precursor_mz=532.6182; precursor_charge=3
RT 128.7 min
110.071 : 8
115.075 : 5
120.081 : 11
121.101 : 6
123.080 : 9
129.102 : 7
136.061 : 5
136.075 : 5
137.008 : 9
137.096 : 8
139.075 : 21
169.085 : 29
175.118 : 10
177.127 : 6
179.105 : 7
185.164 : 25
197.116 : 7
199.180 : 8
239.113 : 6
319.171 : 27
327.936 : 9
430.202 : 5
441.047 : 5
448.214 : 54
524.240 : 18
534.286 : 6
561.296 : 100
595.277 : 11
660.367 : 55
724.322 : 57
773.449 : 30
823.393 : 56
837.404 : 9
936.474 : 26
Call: THDGLAEVLVLESGR
Estimated confidence: high
Precursor mass error: +0.8 ppm
Share of listed intensity explained: 70%
Bond coverage: 10 of 14
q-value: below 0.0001
Source protein: APC membrane recruitment protein 2 (AMER2, F7HQM9)
Position in protein: 103-117
Order taken from the database: T1-H2, D3-L5, S13-G14
Assigned peaks:
  175.118 y1
  319.171 y3
  448.214 y4
  561.296 y5
  660.367 y6
  773.449 y7
  239.113 b2
  524.240 b5
  595.277 b6
  724.322 b7
  823.393 b8
  936.474 b9
  430.202 y4-H2O
  110.071 Imm-H

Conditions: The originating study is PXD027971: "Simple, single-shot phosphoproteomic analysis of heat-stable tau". Species in the dataset: Macaca mulatta and Rattus norvegicus. Sample conditions: material: dorsolateral prefrontal cortex; time: 7 years of age; age group: young; extract: heat-stable fraction, total lysate (unenriched). Digestion protease: trypsin. Acquisition instrument: Q Exactive.